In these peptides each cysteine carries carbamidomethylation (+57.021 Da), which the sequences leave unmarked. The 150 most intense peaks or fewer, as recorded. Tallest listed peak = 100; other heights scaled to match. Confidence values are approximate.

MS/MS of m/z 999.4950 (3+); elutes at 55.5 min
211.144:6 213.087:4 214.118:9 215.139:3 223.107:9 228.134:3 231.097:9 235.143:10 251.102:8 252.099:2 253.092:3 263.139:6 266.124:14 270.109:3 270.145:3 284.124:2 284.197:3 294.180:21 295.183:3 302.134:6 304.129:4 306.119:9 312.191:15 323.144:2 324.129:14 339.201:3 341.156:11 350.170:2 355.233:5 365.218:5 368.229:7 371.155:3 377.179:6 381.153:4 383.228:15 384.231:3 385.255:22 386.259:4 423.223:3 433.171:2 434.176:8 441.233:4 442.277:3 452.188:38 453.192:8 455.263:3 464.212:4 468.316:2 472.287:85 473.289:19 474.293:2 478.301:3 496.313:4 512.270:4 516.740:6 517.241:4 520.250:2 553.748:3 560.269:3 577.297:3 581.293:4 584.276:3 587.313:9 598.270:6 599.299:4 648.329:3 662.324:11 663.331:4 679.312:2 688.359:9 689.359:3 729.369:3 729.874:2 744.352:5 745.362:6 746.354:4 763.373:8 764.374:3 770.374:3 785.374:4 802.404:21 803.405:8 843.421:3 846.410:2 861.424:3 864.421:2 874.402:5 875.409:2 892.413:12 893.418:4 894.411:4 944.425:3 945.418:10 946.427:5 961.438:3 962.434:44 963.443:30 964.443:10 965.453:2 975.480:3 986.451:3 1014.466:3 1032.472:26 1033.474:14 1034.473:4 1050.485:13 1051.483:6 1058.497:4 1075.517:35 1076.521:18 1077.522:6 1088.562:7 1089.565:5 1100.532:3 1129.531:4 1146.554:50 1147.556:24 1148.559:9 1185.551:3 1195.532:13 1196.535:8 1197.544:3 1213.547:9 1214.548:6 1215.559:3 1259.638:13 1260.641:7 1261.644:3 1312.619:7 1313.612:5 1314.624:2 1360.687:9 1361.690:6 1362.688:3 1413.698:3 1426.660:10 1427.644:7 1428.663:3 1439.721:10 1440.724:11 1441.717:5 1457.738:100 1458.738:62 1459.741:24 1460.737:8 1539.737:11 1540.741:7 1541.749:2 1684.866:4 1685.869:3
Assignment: ADHQPITEASYVNIPTIALCNTDSPLR [0.50]; or ADHQPLTEASYVNIPTIALCNTDSPLR [0.50]
Mass alone cannot separate the I and L versions.
What each peak is (first sequence):
m/z 385.255: y3 +PLR
m/z 472.287: y4 +S
m/z 587.313: y5 +D
m/z 688.359: y6 +T
m/z 802.404: y7 +N
m/z 962.434: y8 +C
m/z 1075.517: y9 +L
m/z 1146.554: y10 +A
m/z 1259.638: y11 +I
m/z 1360.687: y12 +T
m/z 1457.738: y13 +P
m/z 729.369: y13²⁺
m/z 1684.866: y15 +NI
m/z 324.129: b3 +ADH
m/z 452.188: b4 +Q
m/z 662.324: b6 +PI
m/z 763.373: b7 +T
m/z 892.413: b8 +E
m/z 1050.485: b10 +AS
m/z 1213.547: b11 +Y
m/z 1312.619: b12 +V
m/z 1426.660: b13 +N
m/z 1539.737: b14 +I
m/z 770.374: b14²⁺
m/z 368.229: y3-NH3
m/z 455.263: y4-NH3
m/z 228.134: y4-NH3²⁺
m/z 785.374: y7-NH3
m/z 944.425: y8-H2O
m/z 1058.497: y9-NH3
m/z 1129.531: y10-NH3
m/z 1439.721: y13-H2O
m/z 1440.724: y13-NH3
m/z 306.119: b3-H2O
m/z 434.176: b4-H2O
m/z 745.362: b7-H2O
m/z 874.402: b8-H2O
m/z 1032.472: b10-H2O
m/z 516.740: b10-H2O²⁺
m/z 1195.532: b11-H2O
m/z 598.270: b11-H2O²⁺
m/z 864.421: a8
m/z 1185.551: a11
m/z 211.144: internal PI
m/z 213.087: internal TE-H2O
m/z 214.118: internal VN
m/z 215.139: internal IT
m/z 223.107: internal SY-CO
m/z 231.097: internal TE
m/z 235.143: internal YV-CO
m/z 251.102: internal SY
m/z 253.092: internal DH
m/z 263.139: internal YV
m/z 266.124: internal HQ
m/z 284.124: internal TEA-H2O
m/z 294.180: internal PIT-H2O
m/z 302.134: internal TEA
m/z 312.191: internal PIT
m/z 339.201: internal QPI
m/z 350.170: internal SYV
m/z 377.179: internal YVN
m/z 381.153: internal DHQ
m/z 383.228: internal PTIA
m/z 441.233: internal PITE
m/z 464.212: internal SYVN
m/z 496.313: internal PTIAL
m/z 512.270: internal PITEA
m/z 599.299: internal PITEAS
m/z 295.183: internal PIT-H2O iso1
m/z 384.231: internal PTIA iso1
m/z 386.259: y3 iso1
m/z 453.192: b4 iso1
m/z 473.289: y4 iso1
m/z 474.293: y4 iso2
m/z 517.241: b10-H2O²⁺ iso1
m/z 663.331: b6 iso1
m/z 689.359: y6 iso1
m/z 729.874: y13²⁺ iso1
m/z 764.374: b7 iso1
m/z 803.405: y7 iso1
m/z 875.409: b8-H2O iso1
m/z 893.418: b8 iso1
m/z 963.443: y8 iso1
m/z 964.443: y8 iso2
m/z 965.453: y8 iso3
m/z 1033.474: b10-H2O iso1
m/z 1034.473: b10-H2O iso2
m/z 1051.483: b10 iso1
m/z 1076.521: y9 iso1
m/z 1077.522: y9 iso2
m/z 1147.556: y10 iso1
m/z 1148.559: y10 iso2
m/z 1196.535: b11-H2O iso1
m/z 1197.544: b11-H2O iso2
m/z 1214.548: b11 iso1
m/z 1215.559: b11 iso2
m/z 1260.641: y11 iso1
m/z 1261.644: y11 iso2
m/z 1313.612: b12 iso1
m/z 1314.624: b12 iso2
m/z 1361.690: y12 iso1
m/z 1362.688: y12 iso2
m/z 1441.717: y13-NH3 iso1
m/z 1458.738: y13 iso1
m/z 1459.741: y13 iso2
m/z 1460.737: y13 iso3
m/z 1540.741: b14 iso1
m/z 1541.749: b14 iso2
m/z 1685.869: y15 iso1

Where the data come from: The sample comes from Xenopus laevis. The study isolates L-bodies, RNA-protein condensates involved in RNA localization in Xenopus oocytes, and characterizes their proteome. Cross-linked stage II oocyte lysate was separated by size-exclusion chromatography, and void-volume fraction pools were immunoprecipitated with antibodies against an hnRNP protein or Staufen, or with control IgG, for LC-MS/MS. The proteins were cleaved with trypsin. What were the spectra measured on? Q Exactive.